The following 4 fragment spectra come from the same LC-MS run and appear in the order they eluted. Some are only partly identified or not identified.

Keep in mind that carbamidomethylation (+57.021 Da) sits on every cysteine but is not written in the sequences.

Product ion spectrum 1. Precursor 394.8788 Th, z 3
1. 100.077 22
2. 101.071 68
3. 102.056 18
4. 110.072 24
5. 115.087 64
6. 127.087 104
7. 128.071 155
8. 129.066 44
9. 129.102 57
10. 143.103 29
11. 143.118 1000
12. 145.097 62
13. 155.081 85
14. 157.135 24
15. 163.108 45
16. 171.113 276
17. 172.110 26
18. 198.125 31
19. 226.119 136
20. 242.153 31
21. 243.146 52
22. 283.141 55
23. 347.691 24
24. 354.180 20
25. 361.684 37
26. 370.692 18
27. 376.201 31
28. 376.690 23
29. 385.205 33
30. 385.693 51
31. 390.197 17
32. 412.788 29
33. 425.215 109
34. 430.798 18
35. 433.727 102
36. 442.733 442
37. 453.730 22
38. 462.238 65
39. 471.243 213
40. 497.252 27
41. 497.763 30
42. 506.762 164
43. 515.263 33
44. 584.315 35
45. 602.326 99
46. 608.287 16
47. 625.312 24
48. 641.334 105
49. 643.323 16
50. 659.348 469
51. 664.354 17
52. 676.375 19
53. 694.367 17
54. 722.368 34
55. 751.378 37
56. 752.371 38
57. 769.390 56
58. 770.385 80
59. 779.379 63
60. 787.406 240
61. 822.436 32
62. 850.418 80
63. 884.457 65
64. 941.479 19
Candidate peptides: {"LGAGPQGAQEVR": "very strong, 99%"}
Error: -0.6 ppm; Species: Homo sapiens; Measured neutral mass: 1181.615 Da; Order taken from the database: L1-G2, A8-R12
Assignments:
143.118 a2
659.348 y6
442.733 y8^2+
171.113 b2
787.406 y7
471.243 y9^2+
506.762 y10^2+
226.119 internal PQ
641.334 y6-18
127.087 internal GP-28
433.727 y8-18^2+
602.326 y5
155.081 internal GP
770.385 y7-17
101.071 Q immonium
884.457 y8
462.238 y9-18^2+
769.390 y7-18
283.141 internal GPQ
385.693 y7-17^2+
129.066 internal GA
584.315 y5-18
385.205 y7-18^2+
242.153 b3
198.125 internal PQ-28
354.180 internal AGPQ
941.479 y9
102.056 E immonium

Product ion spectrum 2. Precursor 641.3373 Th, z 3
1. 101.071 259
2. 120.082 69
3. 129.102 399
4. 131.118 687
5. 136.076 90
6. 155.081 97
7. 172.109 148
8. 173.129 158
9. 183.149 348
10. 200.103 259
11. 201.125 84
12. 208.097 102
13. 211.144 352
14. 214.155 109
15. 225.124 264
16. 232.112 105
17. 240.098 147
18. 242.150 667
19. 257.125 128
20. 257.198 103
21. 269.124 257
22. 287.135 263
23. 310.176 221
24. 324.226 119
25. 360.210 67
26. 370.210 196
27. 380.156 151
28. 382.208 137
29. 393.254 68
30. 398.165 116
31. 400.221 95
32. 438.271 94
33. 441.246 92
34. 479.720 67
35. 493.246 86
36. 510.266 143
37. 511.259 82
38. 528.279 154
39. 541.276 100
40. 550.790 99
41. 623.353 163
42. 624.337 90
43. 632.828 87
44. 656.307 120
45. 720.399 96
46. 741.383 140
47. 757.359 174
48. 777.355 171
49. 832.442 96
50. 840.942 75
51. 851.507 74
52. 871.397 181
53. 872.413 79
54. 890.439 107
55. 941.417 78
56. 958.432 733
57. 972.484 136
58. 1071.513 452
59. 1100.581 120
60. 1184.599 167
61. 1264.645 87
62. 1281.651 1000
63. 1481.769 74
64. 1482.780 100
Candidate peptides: none found
Measured neutral mass: 1920.990 Da

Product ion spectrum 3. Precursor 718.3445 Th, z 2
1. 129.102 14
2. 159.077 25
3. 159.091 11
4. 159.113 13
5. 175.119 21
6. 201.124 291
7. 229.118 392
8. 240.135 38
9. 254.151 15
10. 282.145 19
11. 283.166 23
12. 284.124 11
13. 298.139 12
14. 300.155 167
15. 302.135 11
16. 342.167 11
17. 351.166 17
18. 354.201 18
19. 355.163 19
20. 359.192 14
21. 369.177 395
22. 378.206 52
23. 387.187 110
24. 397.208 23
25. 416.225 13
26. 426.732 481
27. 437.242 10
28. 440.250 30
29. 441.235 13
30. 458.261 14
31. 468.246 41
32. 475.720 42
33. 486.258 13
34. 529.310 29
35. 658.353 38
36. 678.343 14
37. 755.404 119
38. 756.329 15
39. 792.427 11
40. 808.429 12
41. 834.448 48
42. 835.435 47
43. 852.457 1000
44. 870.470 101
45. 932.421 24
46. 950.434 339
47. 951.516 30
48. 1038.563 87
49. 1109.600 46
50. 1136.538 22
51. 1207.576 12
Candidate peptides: {"DLASVPPELTAS(ph)R": "weak, 55%", "DLASVPPELT(ph)ASR": "weak, 45%"}
Too few site-determining ions to place the modification firmly.
Species: Homo sapiens; Measured neutral mass: 1434.674 Da
Assignments for the first candidate:
852.457 y8-98
426.732 y8-98^2+
369.177 b4-18
229.118 b2
950.434 y8
201.124 a2
300.155 b3
755.404 y7-98
387.187 b4
1038.563 y10-98
378.206 y7-98^2+
1109.600 y11-98
475.720 y8^2+
468.246 b5-18
658.353 y6-98
529.310 y5-98
159.077 internal AS
932.421 y8-18
1136.538 y10
175.119 y1
282.145 b3-18
756.329 y6
458.261 a5
359.192 a4
441.235 internal PELT
416.225 y4-98
486.258 b5
1207.576 y11
437.242 internal PPEL

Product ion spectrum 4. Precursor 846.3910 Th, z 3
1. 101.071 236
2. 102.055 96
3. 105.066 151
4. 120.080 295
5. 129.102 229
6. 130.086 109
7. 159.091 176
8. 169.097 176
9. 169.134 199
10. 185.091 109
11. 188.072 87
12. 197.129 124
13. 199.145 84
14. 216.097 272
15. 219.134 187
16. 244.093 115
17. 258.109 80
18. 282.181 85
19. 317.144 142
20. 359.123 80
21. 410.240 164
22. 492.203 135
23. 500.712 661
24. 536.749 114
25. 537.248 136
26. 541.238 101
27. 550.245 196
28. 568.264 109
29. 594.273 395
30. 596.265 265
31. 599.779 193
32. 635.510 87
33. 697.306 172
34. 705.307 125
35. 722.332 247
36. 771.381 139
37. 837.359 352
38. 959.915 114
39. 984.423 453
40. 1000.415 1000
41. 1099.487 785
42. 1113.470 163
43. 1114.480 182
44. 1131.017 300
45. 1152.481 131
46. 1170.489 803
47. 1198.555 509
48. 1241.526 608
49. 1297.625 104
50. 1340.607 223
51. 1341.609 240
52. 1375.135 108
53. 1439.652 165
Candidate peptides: no reliable match
Measured neutral mass: 2536.151 Da

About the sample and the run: The sample was obtained from Homo sapiens. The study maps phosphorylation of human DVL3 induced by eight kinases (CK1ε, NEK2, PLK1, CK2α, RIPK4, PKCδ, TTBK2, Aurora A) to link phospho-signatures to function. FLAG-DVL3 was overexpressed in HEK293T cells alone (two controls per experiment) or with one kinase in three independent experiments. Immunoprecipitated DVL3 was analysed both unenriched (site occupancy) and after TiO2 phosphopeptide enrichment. Conditions of this sample: strain: HEK293T; material: cells, anti-FLAG immunoprecipitate (DVL3 gel band); genotype: FLAG-DVL3 overexpression; treatment: control (empty vector pcDNA3); extract: TiO2 phosphopeptide enrichment. The proteins were cleaved with trypsin. Mass spectrometer LTQ Orbitrap Elite, fragmentation HCD.